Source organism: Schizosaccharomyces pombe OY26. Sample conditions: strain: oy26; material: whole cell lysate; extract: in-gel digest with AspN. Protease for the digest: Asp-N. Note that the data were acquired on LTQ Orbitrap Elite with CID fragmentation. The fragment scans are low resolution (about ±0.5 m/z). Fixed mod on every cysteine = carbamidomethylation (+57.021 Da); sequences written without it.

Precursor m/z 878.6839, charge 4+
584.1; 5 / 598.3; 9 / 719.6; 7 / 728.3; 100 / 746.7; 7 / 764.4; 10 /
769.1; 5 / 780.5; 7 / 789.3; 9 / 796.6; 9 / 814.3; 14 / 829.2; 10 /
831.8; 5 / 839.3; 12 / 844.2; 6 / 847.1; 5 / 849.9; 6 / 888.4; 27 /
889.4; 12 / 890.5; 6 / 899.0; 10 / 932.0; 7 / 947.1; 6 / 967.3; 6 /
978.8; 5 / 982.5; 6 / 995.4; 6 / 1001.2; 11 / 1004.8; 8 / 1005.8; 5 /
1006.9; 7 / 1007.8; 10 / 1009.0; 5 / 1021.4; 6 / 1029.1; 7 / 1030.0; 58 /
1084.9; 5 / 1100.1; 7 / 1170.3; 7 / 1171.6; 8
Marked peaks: y20^2 (1100.1), b6 (789.3), b7 (888.4), b7+i (889.4)
Candidate sequences:
1) DTVMRWVPKAEWGCPEDPSGRYQAGHVAALK 90%
PTMs: only the fixed ones
Mass error: +4.0 ppm
Matched intensity: 12%
Cleavages seen: 3 of 30
Protein's organism: Schizosaccharomyces pombe
Precursor neutral mass: 3510.706 Da
Order taken from the database: D1-W6, P8-E11, W12-K31